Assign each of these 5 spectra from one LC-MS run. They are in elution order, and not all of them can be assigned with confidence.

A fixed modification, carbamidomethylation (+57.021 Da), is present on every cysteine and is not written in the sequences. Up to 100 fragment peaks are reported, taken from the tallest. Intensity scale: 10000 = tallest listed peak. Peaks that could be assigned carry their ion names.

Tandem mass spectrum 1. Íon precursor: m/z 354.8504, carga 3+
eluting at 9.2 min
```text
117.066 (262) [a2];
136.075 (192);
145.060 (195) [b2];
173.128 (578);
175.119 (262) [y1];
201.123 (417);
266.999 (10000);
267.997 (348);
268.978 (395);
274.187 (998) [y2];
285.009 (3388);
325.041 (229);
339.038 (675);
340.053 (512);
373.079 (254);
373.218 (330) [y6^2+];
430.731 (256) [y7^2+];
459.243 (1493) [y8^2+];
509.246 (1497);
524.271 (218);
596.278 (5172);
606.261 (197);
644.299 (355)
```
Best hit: GSGDTVRDVR via the M+1 peak - 90%

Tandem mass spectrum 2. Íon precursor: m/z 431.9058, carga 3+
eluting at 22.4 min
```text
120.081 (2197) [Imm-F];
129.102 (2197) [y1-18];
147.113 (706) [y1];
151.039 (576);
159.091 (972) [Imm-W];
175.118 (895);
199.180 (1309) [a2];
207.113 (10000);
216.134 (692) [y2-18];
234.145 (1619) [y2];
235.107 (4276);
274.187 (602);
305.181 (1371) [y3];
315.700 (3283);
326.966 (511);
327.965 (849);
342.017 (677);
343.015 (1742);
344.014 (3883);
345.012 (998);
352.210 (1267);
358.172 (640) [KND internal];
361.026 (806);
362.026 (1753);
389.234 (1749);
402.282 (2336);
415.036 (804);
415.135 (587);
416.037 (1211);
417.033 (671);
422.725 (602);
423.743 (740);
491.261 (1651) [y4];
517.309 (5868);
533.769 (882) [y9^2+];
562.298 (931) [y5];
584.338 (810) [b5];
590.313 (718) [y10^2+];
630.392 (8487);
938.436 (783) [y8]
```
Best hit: LIKNDFAWASK via the M+1 peak - 99%

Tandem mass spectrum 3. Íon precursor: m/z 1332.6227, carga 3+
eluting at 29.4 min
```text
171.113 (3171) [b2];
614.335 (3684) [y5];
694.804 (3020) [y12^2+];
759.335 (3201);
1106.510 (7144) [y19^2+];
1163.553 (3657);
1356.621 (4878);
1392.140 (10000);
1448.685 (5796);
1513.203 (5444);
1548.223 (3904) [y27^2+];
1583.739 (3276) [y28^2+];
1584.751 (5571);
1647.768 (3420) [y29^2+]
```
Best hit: VAEEAAEQAAELAEEQLPNEELLQDEQEGTDGERPR via the M+2 peak - 60%

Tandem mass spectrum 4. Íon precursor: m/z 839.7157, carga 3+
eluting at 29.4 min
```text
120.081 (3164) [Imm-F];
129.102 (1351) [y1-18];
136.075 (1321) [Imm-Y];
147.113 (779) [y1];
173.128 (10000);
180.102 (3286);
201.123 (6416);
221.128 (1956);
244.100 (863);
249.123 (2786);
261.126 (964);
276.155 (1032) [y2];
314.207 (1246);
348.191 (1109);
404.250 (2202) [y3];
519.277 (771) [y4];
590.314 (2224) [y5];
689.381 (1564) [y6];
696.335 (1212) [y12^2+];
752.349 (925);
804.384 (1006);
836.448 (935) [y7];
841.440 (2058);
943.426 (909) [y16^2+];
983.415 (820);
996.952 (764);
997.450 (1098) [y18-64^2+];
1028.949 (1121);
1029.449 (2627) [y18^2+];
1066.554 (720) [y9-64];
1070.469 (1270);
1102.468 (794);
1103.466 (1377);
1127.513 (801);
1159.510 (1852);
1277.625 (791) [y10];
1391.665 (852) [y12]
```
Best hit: TLIMGDDYTN(+0.98)GGFFM(+15.99)FVADKEK via the M+1 peak - 90%

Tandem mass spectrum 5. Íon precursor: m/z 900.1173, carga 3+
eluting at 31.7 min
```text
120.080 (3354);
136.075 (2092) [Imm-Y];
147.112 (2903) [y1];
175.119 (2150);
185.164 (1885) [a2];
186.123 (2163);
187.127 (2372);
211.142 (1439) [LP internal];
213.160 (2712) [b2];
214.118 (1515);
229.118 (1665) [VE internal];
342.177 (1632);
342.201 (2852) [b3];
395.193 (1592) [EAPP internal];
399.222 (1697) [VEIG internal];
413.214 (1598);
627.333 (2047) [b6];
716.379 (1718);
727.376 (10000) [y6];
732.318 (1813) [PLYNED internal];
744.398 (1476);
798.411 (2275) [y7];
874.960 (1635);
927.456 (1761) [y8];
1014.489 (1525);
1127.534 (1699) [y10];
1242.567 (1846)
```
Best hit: IVEIGDLPLYNEDVEAEAPPEAWK via the M+1 peak - 90%

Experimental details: Conditions of this sample: material: biological traces on historical clothing; extract: SDS-PAGE single band, trypsin digest. The peptides result from digestion with trypsin. Mass spectrometer: Orbitrap Astral.